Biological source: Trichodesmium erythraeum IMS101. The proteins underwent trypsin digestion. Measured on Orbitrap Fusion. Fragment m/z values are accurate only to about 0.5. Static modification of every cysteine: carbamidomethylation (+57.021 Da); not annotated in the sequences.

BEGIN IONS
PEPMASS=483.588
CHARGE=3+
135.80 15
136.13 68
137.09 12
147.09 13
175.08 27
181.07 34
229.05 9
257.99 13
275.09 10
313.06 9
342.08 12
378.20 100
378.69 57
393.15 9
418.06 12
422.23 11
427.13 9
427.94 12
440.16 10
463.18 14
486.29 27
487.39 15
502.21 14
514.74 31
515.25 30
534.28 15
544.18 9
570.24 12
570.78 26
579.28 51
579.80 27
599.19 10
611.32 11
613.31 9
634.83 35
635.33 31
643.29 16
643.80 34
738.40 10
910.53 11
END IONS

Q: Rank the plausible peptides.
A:
* YQETGDIRPLTR	very high, 99%

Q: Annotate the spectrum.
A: 136.13 is immonium Y; 175.08 is y1; 275.09 is b2-NH3; 378.20 is y6^2; 393.15 is a3; 486.29 is y4; 514.74 is y9^2; 579.80 is y10^2; 643.80 is y11^2; 910.53 is y8-NH3

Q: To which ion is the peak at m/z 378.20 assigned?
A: The identity of the m/z 378.20 peak is y6^2: the last 6 residues (IRPLTR), charge 2+.